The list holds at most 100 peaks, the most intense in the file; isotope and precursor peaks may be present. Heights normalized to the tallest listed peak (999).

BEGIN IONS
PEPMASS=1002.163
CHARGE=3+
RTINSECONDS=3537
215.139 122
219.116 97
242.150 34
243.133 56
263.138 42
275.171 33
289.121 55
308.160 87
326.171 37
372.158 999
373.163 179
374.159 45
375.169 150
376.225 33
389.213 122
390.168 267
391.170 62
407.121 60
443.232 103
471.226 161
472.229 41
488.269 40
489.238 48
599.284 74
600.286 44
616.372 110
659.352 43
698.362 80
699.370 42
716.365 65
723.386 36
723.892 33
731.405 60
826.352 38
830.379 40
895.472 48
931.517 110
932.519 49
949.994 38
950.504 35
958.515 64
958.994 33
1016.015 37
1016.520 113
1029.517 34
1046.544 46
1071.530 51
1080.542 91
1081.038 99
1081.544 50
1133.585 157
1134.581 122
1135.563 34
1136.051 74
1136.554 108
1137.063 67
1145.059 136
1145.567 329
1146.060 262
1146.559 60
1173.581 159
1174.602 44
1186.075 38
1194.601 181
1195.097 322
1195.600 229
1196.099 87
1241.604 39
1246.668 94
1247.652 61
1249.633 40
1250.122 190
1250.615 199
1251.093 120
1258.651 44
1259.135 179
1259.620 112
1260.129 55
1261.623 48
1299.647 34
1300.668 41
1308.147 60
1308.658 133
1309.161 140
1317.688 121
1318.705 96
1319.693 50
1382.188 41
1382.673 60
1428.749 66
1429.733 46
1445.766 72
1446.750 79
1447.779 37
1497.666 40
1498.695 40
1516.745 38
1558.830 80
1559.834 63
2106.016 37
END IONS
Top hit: EIM[Oxidation]VQVEEDQTQIQALSDSLDKVNQK (confidence 99%)
Modifications: oxidation on M3 | Theoretical neutral mass: 3003.4707 Da | Matched intensity: 77% | From protein: Paramyosin, long form (LOC103508718, A0A3Q0IRX6) | Protein positions: 1249-1274 | Organism: Diaphorina citri | Order not shown by the fragments: E1-I2, Q10-Q12, S19-L20, K22-V23, Q25-K26
Marked peaks: a2+ at 215.139, QI internal at 242.150, b2+ at 243.133, y2+ at 275.171, b3-CH4SO+ at 326.171, b3-H2O+ at 372.158, b3-H2O+ isotope at 373.163, M[Oxidation]VQ internal at 375.169, y3+ at 389.213, b3+ at 390.168, b3+ isotope at 391.170, b4-H2O+ at 471.226, b4-H2O+ isotope at 472.229, b4+ at 489.238, b5-H2O+ at 599.284, b5-H2O+ isotope at 600.286, y5+ at 616.372, y12++ at 659.352, b6-H2O+ at 698.362, b6-H2O+ isotope at 699.370, b6+ at 716.365, y13++ at 723.386, y13++ isotope at 723.892, y6+ at 731.405, y8+ at 931.517, y8+ isotope at 932.519, y17-NH3++ at 949.994, y17-NH3++ isotope at 950.504, y17++ at 958.515, y18++ at 1016.015, y9-NH3+ at 1029.517, y9+ at 1046.544, y19-H2O++ at 1071.530, y19++ at 1080.542, y19++ isotope at 1081.038, y19++ 2nd isotope at 1081.544, y10+ at 1133.585, y10+ isotope at 1134.581, y20-H2O++ at 1136.051, y20-H2O++ isotope at 1136.554, y20-H2O++ 2nd isotope at 1137.063, y20++ at 1145.059, y20++ isotope at 1145.567, y20++ 2nd isotope at 1146.060, y20++ 3rd isotope at 1146.559, y21-NH3++ at 1186.075, y21++ at 1194.601, y21++ isotope at 1195.097, y21++ 2nd isotope at 1195.600, y21++ 3rd isotope at 1196.099, y11+ at 1246.668, y22-H2O++ at 1249.633, b22-H2O++ at 1250.122, b22-H2O++ isotope at 1250.615, y22++ at 1258.651, b23-H2O++ at 1299.647, y12-NH3+ at 1300.668, y23++ at 1308.147, b23++ at 1308.658, b23++ isotope at 1309.161, y12+ at 1317.688, y13-NH3+ at 1428.749, y25-NH3++ at 1429.733, y13+ at 1445.766, y14+ at 1558.830, y14+ isotope at 1559.834

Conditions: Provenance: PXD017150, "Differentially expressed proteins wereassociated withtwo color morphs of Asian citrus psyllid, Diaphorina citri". Origin (species): Diaphorina citri. The study compares protein profiles of blue and non-blue (gray and yellow) color morphs of the Asian citrus psyllid, which differ in flight capacity and in how efficiently they transmit the Huanglongbing-associated bacterium. It also asks how infection with that bacterium changes the abundance of immunity-related proteins in each morph. Digestion of the proteins employed trypsin. The mass spectrometer used for acquisition was Q Exactive.